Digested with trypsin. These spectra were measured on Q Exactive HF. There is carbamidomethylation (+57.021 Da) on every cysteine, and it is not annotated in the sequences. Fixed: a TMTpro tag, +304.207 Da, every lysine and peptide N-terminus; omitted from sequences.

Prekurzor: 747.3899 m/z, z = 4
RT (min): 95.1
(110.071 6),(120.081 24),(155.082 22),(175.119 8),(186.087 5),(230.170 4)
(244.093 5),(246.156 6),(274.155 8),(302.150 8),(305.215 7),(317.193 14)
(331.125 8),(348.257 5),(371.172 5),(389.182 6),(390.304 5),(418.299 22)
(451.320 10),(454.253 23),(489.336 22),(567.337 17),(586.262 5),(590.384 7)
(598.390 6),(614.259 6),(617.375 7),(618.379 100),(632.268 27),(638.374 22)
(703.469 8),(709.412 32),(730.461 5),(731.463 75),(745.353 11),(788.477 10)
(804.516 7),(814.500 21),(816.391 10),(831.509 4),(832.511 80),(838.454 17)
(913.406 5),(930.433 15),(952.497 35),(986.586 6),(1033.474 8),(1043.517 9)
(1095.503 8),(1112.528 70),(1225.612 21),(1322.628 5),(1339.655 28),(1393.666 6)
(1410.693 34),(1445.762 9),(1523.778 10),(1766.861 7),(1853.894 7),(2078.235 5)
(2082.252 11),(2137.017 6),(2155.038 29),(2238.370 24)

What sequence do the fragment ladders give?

Taking the precursor at m/z 747.3899 with its charge of 4+, we get a neutral mass of 2985.530 Da.

y series from the C-terminal end, starting value H2O + H+ (19.018):
y1 175.119: +156.101 = R
y2 246.156: +71.037 = A
y3 317.193: +71.037 = A
y4 454.253: +137.060 = H
y5 567.337: +113.084 = L/I
y6 638.374: +71.037 = A
y7 709.412: +71.038 = A
y8 838.454: +129.042 = E
y9 952.497: +114.043 = N
y10 1112.528: +160.031 = C(+57.02)
y11 1225.612: +113.084 = L/I
y12 1339.655: +114.043 = N
y13 1410.693: +71.038 = A
y14 1523.778: +113.085 = L/I
y? 1766.861: +243.083 = a gap, perhaps D + Q, or E + N, or G + W
y? 1853.894: +87.033 = S
y? 2155.038: +301.144 = a stretch of undetermined residues
Remaining mass between the last y ion and MH+: 831.50 = a stretch of undetermined residues

Reading the b ions from the N-terminus, with a proton (1.007) as the start:
b1 418.299: +417.292 = L/I with the terminal +304.21
b2 489.336: +71.037 = A
b3 618.379: +129.043 = E
b4 731.463: +113.084 = L/I
b5 832.511: +101.048 = T
b7 986.586: +154.075 = a gap, perhaps G + P

Across the two ladders, b 986.586 to the complement of y 1853.894: 147.07 = F

What the steps support is LAELT[gap 154.075]FS[gap 243.083]LANLCNEAALHAAR; they leave the rest open. Mass does not tell L from I, so L stands for either.

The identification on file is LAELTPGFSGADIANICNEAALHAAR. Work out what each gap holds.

PG accounts for the 154.075 gap (calc. 154.074).
GAD accounts for the 243.083 gap (calc. 243.086).
Its calculated mass is 2985.530 Da, and the precursor gives 2985.530.

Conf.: 99%
Assigned peaks:
618.379: b3+
832.511: b5+
731.463: b4+
1112.528: y10+
952.497: y9+
1410.693: y13+
709.412: y7+
2155.038: y21+
1339.655: y12+
120.081: F immonium
454.253: y4+
638.374: y6+
155.082: internal PG
418.299: b1+
489.336: b2+
1225.612: y11+
814.500: b5-H2O+
838.454: y8+
567.337: y5+
317.193: y3+
1523.778: y14+
1445.762: b12-H2O+
175.119: y1+
302.150: internal PGF
1095.503: y10-NH3+
703.469: a4+
331.125: internal SGAD
1766.861: y17+
590.384: a3+
1853.894: y18+
804.516: a5+
305.215: tag ion
110.071: H immonium
389.182: internal PGFS
2137.017: y21-H2O+
986.586: b7+
246.156: y2+
1393.666: y13-NH3+
390.304: a1+
244.093: internal NE
1322.628: y12-NH3+
186.087: internal AN